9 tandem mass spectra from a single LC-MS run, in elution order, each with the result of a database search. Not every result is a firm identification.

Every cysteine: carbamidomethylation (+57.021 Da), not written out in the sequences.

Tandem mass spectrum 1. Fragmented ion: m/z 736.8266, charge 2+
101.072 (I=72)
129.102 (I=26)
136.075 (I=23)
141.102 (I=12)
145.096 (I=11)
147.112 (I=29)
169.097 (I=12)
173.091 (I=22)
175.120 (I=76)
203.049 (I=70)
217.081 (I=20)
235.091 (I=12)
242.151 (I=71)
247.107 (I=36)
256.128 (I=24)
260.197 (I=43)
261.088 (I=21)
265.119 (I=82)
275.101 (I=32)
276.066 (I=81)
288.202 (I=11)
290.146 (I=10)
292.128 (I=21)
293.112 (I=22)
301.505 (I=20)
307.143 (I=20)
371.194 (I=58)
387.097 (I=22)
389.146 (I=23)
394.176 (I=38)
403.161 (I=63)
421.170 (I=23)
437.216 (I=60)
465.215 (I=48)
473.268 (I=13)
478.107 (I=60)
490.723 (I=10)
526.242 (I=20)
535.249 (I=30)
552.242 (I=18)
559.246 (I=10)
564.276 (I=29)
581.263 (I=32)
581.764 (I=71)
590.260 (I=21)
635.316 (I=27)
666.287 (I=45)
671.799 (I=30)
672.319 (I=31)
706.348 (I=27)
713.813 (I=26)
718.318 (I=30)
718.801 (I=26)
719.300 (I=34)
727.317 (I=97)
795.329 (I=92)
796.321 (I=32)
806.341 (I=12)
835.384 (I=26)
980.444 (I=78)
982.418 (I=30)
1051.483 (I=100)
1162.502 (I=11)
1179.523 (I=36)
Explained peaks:
129.102 → y1-H2O
145.096 → a2
147.112 → y1
173.091 → b2
256.128 → b3-H2O
307.143 → y2
394.176 → y3
465.215 → y4
564.276 → y5
635.316 → y6
706.348 → y7
727.317 → parent-H2O^2+
835.384 → y8
982.418 → y9
ID: ATTSEM[Oxidation]EAAVASCK at M+1
P(correct): 99%
Other possibilities: none in contention
Cleavages seen: 10 of 13
Protein match: Methylmalonate-semialdehyde/malonate-semialdehyde dehydrogenase [acylating], mitochondrial (ALDH6A1, A0A8V0XYN4)
Residues: 77-90
Observed mass: 1471.639 Da (M+1 peak)

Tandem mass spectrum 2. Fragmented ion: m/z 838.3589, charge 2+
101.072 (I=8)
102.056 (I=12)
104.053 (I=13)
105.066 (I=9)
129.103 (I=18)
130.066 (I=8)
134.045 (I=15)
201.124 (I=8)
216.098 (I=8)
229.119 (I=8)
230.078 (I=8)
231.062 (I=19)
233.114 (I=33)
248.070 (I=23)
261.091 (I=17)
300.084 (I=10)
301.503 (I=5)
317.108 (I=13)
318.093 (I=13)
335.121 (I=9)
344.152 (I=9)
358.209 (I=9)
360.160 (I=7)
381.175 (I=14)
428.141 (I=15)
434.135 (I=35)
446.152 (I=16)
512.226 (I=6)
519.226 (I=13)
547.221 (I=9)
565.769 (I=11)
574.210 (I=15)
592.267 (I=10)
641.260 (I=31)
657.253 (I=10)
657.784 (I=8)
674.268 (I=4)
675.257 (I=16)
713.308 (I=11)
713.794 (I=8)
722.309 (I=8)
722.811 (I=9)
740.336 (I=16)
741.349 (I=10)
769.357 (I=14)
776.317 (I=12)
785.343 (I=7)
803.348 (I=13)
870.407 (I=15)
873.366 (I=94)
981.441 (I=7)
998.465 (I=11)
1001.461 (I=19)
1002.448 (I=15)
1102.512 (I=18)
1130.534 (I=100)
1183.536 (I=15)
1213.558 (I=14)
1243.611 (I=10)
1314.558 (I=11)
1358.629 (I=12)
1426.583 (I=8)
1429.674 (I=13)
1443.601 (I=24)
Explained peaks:
101.072 → imm(Q)
102.056 → imm(E)
104.053 → imm(M)
134.045 → y1
201.124 → int. EV-CO
216.098 → int. SQ
229.119 → int. EV
231.062 → b2
233.114 → y2
261.091 → int. EM
300.084 → b3-H2O
318.093 → b3
344.152 → y3-H2O
358.209 → int. QTK
360.160 → int. MEV
381.175 → int. PPGE
428.141 → b4-H2O
446.152 → b4
519.226 → b10-NH3^2+
574.210 → b5
592.267 → b11^2+
641.260 → int. PPGEME
657.253 → b6-H2O
657.784 → b12^2+
675.257 → b6
713.308 → b13-H2O^2+
713.794 → b13-NH3^2+
722.309 → b13^2+
722.811 → b13^2+ isotope
776.317 → y7
785.343 → b7-H2O
803.348 → b7
873.366 → y8
1001.461 → y9
1102.512 → y10
1183.536 → b11
1213.558 → y11-NH3
1314.558 → b12
1358.629 → y12
1426.583 → b13-NH3
1443.601 → b13
ID: DN[Deamidated]SQQTKPPGEMEVD
P(correct): 95%
Other possibilities: none in contention
Cleavages seen: 11 of 14
Protein match: Heat shock 70 kDa protein 4L (RCJMB04_15d24, Q5F3J8)
Residues: 829-843
Observed mass: 1674.703 Da

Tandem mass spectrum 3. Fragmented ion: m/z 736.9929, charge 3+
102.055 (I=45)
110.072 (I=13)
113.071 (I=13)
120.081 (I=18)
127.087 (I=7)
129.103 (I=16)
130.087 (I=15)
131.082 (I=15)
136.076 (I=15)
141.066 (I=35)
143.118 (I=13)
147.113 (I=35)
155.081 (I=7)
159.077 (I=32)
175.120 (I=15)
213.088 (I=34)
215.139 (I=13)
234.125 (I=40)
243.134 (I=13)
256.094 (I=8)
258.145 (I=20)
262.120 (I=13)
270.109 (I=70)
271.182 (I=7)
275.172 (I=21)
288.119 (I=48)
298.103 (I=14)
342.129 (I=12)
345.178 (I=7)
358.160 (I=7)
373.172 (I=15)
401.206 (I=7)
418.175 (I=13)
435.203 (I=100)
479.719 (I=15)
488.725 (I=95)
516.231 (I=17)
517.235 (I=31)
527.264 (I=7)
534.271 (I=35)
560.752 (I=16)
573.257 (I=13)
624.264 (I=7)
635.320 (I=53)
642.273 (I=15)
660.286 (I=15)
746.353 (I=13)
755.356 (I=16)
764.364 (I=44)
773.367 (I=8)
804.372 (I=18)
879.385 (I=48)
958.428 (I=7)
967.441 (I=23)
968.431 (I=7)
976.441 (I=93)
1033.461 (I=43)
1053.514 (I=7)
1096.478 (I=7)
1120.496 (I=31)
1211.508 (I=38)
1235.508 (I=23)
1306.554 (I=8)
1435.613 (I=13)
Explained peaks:
102.055 → imm(E)
127.087 → int. GP-CO
129.103 → y1-H2O
130.087 → y1-NH3
131.082 → a2
141.066 → b2-H2O
147.113 → y1
155.081 → int. GP
159.077 → b2
213.088 → int. PD
215.139 → int. EL-CO
243.134 → int. EL
258.145 → y2-NH3
270.109 → b3-H2O
275.172 → y2
288.119 → b3
342.129 → int. PDE
358.160 → int. ELD
373.172 → int. LDSG
401.206 → b4
418.175 → y3-NH3
435.203 → y3
479.719 → y8-H2O^2+
488.725 → y8^2+
516.231 → b5
517.235 → y9^2+
534.271 → y4
560.752 → y10^2+
635.320 → y5
642.273 → b7-H2O
660.286 → b7
746.353 → y6-H2O
755.356 → b8-H2O
764.364 → y6
773.367 → b8
879.385 → y7
958.428 → y8-H2O
976.441 → y8
1033.461 → y9
1120.496 → y10
1306.554 → y12
1435.613 → y13
ID: GTELDSGIEADSGPDETVCQK at M+1
P(correct): 99%
Other possibilities: none in contention
Cleavages seen: 17 of 20
Protein match: Caspase-3 (CASP3, O93417)
Residues: 173-193
Observed mass: 2207.957 Da (M+1 peak)

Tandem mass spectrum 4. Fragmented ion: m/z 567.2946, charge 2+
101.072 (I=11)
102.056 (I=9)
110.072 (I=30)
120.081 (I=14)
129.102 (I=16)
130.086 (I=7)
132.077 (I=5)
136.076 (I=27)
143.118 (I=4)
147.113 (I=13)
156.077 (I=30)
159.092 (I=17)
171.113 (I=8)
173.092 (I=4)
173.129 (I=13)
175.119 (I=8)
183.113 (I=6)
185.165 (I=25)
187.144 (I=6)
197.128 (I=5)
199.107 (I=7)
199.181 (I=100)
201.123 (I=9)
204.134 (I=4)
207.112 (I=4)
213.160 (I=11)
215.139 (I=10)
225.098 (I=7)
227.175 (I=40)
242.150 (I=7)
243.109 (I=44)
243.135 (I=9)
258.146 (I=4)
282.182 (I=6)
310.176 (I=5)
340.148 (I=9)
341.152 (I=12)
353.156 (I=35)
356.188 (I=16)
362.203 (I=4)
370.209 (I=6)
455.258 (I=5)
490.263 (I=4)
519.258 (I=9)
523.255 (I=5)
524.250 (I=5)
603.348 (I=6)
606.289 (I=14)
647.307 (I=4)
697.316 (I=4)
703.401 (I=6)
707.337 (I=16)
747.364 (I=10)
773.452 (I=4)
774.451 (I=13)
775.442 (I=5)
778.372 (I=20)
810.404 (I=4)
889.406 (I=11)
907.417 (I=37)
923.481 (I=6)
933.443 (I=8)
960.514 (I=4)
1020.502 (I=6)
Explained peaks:
102.056 → imm(E)
110.072 → imm(H)
136.076 → imm(Y)
156.077 → y1
173.092 → int. AT
173.129 → int. LS-CO
183.113 → int. LS-H2O
199.181 → a2
201.123 → int. LS
215.139 → int. LE-CO
225.098 → y2-H2O
227.175 → b2
243.109 → y2
243.135 → int. LE
519.258 → y4
606.289 → y5
707.337 → y6
778.372 → y7
889.406 → y8-H2O
907.417 → y8
960.514 → b9-H2O
1020.502 → y9
ID: LLEATSYLSH
P(correct): 99%
Other possibilities: none in contention
Cleavages seen: 8 of 9
Observed mass: 1132.575 Da

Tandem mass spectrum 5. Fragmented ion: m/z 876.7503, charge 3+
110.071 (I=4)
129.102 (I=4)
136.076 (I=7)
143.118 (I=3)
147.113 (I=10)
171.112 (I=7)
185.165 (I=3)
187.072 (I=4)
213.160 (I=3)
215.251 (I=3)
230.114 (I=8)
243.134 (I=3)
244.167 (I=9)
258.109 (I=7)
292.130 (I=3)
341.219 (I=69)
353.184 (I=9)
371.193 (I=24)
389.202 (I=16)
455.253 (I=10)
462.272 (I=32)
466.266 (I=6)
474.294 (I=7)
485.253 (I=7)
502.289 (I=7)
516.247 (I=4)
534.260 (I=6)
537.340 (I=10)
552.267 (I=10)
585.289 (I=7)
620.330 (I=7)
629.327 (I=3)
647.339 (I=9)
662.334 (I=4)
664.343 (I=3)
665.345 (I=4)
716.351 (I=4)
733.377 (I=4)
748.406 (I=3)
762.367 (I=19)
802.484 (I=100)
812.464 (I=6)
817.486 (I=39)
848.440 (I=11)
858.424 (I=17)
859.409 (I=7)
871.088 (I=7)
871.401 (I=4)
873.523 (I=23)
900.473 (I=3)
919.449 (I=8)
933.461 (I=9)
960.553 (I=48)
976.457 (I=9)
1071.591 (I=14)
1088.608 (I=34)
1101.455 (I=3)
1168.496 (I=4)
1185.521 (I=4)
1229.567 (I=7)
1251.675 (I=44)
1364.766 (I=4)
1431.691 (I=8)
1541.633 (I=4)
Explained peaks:
110.071 → imm(H)
129.102 → y1-H2O
143.118 → a2
147.113 → y1
171.112 → b2
662.334 → y6
664.343 → b7
716.351 → y12^2+
733.377 → y7
871.088 → parent-NH3^3+
900.473 → b9
919.449 → y8
1185.521 → y20-NH3^2+
1229.567 → y21^2+
1431.691 → y12
ID: VAAGDHLVHHCPTWQWASGEELK
P(correct): 90%
Other possibilities: none in contention
Cleavages seen: 8 of 22
Protein match: Ubiquitin-like-conjugating enzyme ATG3 (ATG3, A0A8V0XSJ9)
Residues: 40-62
Observed mass: 2627.229 Da

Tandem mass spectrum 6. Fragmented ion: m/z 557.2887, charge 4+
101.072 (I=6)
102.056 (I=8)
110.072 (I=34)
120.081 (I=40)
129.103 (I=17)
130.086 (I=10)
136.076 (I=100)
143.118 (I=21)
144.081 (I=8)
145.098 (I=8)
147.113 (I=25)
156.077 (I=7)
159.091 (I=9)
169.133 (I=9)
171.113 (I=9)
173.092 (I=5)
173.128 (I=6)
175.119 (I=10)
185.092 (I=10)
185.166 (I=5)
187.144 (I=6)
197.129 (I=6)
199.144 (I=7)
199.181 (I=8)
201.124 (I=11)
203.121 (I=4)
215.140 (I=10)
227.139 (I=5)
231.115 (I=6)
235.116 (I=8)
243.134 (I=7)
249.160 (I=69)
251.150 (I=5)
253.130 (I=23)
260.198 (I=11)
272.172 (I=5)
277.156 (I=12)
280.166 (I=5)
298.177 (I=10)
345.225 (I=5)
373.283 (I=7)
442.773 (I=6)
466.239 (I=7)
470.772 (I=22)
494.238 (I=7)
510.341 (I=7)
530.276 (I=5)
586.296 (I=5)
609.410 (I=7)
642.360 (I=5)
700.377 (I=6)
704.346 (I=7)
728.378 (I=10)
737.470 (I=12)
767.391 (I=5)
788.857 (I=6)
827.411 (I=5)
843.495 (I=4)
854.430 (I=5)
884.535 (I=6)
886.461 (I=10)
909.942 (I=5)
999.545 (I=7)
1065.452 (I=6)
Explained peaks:
101.072 → imm(Q)
102.056 → imm(E)
110.072 → imm(H)
120.081 → imm(F)
129.103 → y1-H2O
130.086 → y1-NH3
136.076 → imm(Y)
147.113 → y1
187.144 → y3^2+
215.140 → int. LE-CO
243.134 → int. LE
249.160 → a2
251.150 → int. HL
260.198 → y2
277.156 → b2
373.283 → y3
442.773 → y7^2+
494.238 → int. LENH
510.341 → y4
609.410 → y5
728.378 → y13^2+
737.470 → y6
884.535 → y7
909.942 → y16-NH3^2+
ID: YILENHPGTN[Deamidated]SNFQVHLLK at M+1
P(correct): 45%
Other possibilities: YILENHPGTNSN[Deamidated]FQVHLLK at M+1 (confidence 30%); YILEN[Deamidated]HPGTNSNFQVHLLK at M+1 (confidence 10%)
Protein match: Heterochromatin protein 1-binding protein 3 (HP1BP3, Q5ZM33)
Residues: 368-386
Observed mass: 2225.126 Da (M+1 peak)

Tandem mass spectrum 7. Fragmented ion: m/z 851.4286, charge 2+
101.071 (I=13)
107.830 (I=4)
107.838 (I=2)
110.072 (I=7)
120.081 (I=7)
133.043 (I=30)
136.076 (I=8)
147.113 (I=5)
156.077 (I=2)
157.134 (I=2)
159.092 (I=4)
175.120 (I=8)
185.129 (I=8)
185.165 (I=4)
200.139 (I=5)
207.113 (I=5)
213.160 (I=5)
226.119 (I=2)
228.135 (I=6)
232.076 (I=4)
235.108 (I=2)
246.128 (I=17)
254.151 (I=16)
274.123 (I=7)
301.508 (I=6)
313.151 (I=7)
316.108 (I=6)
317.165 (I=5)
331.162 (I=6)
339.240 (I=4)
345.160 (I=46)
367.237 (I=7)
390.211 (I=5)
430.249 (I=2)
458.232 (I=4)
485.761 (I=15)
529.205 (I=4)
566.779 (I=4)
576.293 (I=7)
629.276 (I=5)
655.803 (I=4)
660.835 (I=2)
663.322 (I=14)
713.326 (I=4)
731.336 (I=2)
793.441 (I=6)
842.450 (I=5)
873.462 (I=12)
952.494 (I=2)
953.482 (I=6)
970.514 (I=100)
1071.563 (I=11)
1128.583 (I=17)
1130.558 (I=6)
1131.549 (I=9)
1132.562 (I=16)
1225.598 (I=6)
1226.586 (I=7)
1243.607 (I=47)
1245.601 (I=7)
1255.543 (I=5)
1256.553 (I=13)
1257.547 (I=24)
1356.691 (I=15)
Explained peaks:
133.043 → imm(C(cam))
157.134 → a2
159.092 → imm(W)
175.120 → y1
185.129 → b2
232.076 → int. AC
246.128 → int. CL-CO
274.123 → int. CL
317.165 → a3
345.160 → b3
390.211 → y3
485.761 → y8^2+
576.293 → y4
663.322 → y5
713.326 → b7-H2O
731.336 → b7
873.462 → y7
952.494 → y8-H2O
953.482 → y8-NH3
970.514 → y8
1071.563 → y9
1128.583 → y10
1225.598 → y11-H2O
1226.586 → y11-NH3
1243.607 → y11
1356.691 → y12
ID: LACLDGTPPISWNTR at M+1
P(correct): 99%
Other possibilities: none in contention
Cleavages seen: 11 of 14
Observed mass: 1700.843 Da (M+1 peak)

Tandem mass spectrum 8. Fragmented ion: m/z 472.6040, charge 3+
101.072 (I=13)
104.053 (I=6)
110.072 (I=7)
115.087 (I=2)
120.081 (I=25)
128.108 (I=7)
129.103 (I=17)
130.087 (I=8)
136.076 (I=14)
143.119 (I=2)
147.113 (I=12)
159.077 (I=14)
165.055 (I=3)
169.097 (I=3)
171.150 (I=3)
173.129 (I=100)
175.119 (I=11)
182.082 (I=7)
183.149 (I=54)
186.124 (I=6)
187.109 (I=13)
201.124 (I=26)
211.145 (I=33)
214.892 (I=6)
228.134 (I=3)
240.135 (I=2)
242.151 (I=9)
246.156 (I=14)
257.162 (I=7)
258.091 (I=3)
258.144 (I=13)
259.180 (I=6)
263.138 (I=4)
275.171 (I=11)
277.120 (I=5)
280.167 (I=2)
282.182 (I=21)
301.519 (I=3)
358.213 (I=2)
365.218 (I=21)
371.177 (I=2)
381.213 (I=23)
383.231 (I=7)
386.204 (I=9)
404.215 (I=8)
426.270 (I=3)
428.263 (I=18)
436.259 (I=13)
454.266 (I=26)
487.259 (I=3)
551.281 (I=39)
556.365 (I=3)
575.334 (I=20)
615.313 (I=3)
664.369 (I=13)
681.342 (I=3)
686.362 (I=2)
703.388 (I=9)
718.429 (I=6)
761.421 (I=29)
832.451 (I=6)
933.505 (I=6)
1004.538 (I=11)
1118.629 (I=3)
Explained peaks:
101.072 → imm(Q)
120.081 → imm(F)
129.103 → y1-H2O
130.087 → y1-NH3
147.113 → y1
169.097 → int. AP
173.129 → a2
183.149 → int. PL-CO
201.124 → b2
211.145 → int. PL
257.162 → y2-H2O
258.144 → y2-NH3
275.171 → y2
277.120 → int. FE
280.167 → b3-H2O
282.182 → int. PLA
358.213 → int. PIF
381.213 → y6^2+
383.231 → int. PLAT
386.204 → y3-H2O
404.215 → y3
454.266 → int. PLATA
487.259 → int. PIFE
551.281 → y4
615.313 → int. PIFEQ
664.369 → y5
761.421 → y6
832.451 → y7
933.505 → y8
1004.538 → y9
ID: TVPLATAPIFEQK at M+1
P(correct): 99%
Other possibilities: none in contention
Cleavages seen: 10 of 12
Protein match: Coatomer subunit gamma (COPG2, A0A8V0XLV1)
Residues: 558-570
Observed mass: 1414.790 Da (M+1 peak)

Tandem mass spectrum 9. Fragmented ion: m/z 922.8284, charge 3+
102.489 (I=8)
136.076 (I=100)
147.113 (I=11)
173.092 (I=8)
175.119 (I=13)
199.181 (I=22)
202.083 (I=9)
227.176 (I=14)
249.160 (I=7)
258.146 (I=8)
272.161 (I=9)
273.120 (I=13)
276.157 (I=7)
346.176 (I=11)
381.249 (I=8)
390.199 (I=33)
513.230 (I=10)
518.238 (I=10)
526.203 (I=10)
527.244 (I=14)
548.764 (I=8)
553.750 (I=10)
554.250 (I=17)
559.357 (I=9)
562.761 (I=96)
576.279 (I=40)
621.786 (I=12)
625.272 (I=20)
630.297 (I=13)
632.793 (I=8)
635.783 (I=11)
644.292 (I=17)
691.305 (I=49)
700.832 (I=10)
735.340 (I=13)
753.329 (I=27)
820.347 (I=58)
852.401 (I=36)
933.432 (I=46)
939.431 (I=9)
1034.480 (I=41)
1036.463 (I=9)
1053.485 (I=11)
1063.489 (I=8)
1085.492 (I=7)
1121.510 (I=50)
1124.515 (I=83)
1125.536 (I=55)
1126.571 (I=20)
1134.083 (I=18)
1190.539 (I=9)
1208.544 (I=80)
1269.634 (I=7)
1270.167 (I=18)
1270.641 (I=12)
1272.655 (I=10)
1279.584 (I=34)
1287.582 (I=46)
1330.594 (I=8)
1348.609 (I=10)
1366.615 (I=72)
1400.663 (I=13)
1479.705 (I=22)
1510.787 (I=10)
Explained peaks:
175.119 → y1
199.181 → a2
227.176 → b2
381.249 → b4-H2O
559.357 → y5
1134.083 → y21^2+
1269.634 → y24^2+
1272.655 → y12
1510.787 → y14
ID: LITAVSNNTVQIHTFPEGAPDGILTR at M+2
P(correct): 55%
Other possibilities: anything else (confidence 45%)
Observed mass: 2765.463 Da (M+2 peak)

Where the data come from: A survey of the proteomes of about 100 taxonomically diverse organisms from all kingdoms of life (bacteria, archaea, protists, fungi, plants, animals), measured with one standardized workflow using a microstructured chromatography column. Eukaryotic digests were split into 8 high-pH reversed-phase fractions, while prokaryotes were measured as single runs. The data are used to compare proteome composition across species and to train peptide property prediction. Sample details: organism: Gallus gallus; fraction: high-pH fraction 7. The protein sample was treated with trypsin for digestion. Spectra were acquired by HCD fragmentation; the instrument was Q Exactive.